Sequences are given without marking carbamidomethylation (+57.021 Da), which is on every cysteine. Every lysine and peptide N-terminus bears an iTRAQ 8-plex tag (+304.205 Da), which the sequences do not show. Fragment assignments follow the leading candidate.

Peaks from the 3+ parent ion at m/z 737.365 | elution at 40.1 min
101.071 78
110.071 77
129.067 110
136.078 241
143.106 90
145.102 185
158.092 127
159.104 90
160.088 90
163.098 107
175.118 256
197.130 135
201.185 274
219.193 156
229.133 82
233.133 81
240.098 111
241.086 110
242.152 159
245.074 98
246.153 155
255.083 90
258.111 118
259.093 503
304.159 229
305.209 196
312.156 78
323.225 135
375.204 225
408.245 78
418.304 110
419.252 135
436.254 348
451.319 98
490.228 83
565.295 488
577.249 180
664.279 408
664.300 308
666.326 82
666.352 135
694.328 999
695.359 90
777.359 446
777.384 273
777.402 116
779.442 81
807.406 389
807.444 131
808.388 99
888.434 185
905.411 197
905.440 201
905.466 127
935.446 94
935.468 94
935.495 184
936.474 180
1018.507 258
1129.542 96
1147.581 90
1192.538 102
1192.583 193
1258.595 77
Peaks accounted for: {"y1": 175.118, "y2": 246.153, "y3": 375.204, "y4": 490.228, "y5": 577.249, "y6": 664.300, "y7": 777.384, "y8": 905.440, "y9": 1018.507, "y10": 1147.581, "b1": 436.254, "b2": 565.295, "b3": 694.328, "b4": 807.406, "b5": 935.468, "b7": 1192.583, "y1-NH3": 158.092, "y2-NH3": 229.133, "y10-H2O": 1129.542, "y11-NH3": 1258.595, "a3": 666.352, "QE-H2O internal": 240.098, "LQ internal": 242.152, "QE internal": 258.111, "EE internal": 259.093, "immonium Q": 101.071}
Peptide: MEELQQELQLSSDEAR (prob. 99%)
Mods: only the fixed ones
Theoretical neutral mass: 2209.0839 Da
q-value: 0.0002
Observed mass: 2209.073 Da
Order not shown by the fragments: none

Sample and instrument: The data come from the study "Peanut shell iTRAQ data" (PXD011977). This sample is of Arachis hypogaea origin. Digested with trypsin. Instrument = TripleTOF 5600.